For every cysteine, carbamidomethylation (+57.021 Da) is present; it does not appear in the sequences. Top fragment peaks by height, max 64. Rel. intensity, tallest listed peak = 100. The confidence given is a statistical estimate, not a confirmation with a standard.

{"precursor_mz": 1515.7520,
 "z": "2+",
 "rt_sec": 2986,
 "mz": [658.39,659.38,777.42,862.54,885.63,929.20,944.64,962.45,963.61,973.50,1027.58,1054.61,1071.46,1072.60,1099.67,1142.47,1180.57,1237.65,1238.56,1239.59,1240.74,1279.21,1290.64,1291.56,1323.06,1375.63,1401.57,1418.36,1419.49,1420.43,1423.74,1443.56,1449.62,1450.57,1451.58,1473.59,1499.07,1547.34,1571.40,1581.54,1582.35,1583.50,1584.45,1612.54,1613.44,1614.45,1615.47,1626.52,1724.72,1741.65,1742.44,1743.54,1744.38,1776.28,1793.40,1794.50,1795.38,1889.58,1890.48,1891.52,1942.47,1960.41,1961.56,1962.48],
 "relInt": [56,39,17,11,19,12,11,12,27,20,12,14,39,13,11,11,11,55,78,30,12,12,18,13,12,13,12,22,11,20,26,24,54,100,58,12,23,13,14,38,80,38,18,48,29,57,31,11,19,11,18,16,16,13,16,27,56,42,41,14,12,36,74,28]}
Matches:
1. SVKVEN(deam)GAWVAFEYPDFQGQQFILEK: 0.80
Observed mass: 3029.489 Da
What each peak is:
mz,ion
658.39,b6
777.42,y6
862.54,y14-18^2
962.45,y8
1054.61,b10-17 or b19-18^2
1071.46,b10
1072.60,b10 iso1
1142.47,b11
1237.65,y10
1401.57,b13-17
1449.62,y12
1581.54,b14
1612.54,y13
1613.44,y13 iso1
1724.72,y14-17
1741.65,y14

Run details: The analysed material came from Rattus norvegicus. Recorded for this sample: strain: Brown Norway; material: retina. Peptides were generated by digestion with trypsin. Measurements were performed with LTQ Orbitrap Velos as the instrument. Expect fragment mass errors of up to 0.5 m/z.